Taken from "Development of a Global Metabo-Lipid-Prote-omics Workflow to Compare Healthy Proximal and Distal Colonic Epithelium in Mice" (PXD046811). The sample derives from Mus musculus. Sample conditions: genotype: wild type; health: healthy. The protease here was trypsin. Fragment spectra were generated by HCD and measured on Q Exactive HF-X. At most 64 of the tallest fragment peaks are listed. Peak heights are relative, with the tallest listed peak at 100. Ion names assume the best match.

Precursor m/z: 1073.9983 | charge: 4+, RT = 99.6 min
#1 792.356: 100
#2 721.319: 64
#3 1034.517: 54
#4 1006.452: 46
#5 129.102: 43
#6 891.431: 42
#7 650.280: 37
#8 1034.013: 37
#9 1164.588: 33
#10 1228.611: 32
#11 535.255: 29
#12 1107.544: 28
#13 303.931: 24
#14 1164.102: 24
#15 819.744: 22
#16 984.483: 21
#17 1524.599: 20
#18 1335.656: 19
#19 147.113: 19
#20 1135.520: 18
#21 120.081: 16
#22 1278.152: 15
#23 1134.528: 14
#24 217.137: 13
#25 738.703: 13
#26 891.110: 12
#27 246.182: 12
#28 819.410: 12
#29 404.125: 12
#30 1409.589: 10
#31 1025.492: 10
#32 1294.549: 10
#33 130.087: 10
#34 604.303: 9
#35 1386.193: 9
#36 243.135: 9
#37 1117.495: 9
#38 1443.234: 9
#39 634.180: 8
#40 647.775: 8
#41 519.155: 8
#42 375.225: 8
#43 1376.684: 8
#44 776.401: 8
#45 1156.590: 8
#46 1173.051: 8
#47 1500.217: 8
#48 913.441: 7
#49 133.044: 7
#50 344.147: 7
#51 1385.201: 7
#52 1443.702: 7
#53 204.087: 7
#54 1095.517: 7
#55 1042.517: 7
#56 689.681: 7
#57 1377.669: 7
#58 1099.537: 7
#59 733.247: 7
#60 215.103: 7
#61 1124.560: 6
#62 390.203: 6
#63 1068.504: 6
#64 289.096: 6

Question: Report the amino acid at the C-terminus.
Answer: Lysine (K).

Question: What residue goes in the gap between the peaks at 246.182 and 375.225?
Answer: A residue mass of 129.043, that of glutamate (E), matches the observed gap of 129.043.

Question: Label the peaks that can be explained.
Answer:
120.081	F immonium
129.102	y1-H2O
130.087	y1-NH3
133.044	C(cam) immonium
147.113	y1
215.103	internal VD
217.137	a2
243.135	internal LE
246.182	y2
289.096	internal C[Carbamidomethyl]Q
344.147	internal EVD
375.225	y3
390.203	internal FLE
404.125	internal DC[Carbamidomethyl]Q
519.155	internal DDC[Carbamidomethyl]Q
535.255	y4
647.775	y11(2+)
650.280	y5
689.681	b17(3+)
721.319	y6
738.703	b18(3+)
776.401	b19(3+)
792.356	y7
819.410	b20(3+)
819.744	b20(3+) M+1
891.431	y8
984.483	b16(2+)
1006.452	y9
1025.492	b17-NH3(2+)
1034.013	b17(2+)
1034.517	b17(2+) M+1
1107.544	b18(2+)
1117.495	y10-NH3
1134.528	y10
1164.102	b19(2+)
1228.611	b20(2+)
1278.152	b21(2+)
1294.549	y11
1335.656	b22(2+)
1376.684	b23-NH3(2+)
1385.201	b23(2+)
1409.589	y12
1500.217	b25(2+)
1524.599	y13

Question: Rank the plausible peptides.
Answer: MIKPFFHSLC[Carbamidomethyl]DKYSNVVFLEVDVDDC[Carbamidomethyl]QDVAADC[Carbamidomethyl]EVK
Estimated probability: 0.99

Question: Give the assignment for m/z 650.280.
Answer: The identity of the m/z 650.280 peak is y5: the last 5 residues (DCEVK), charge 1+.

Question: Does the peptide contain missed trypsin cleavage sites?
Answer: 1 in total, after K12.

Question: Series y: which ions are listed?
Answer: y1, y2, y3, y4, y5, y6, y7, y8, y9, y10, y11, y12 and y13.

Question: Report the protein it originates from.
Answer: Thioredoxin (Txn, P10639), residues 37 to 72.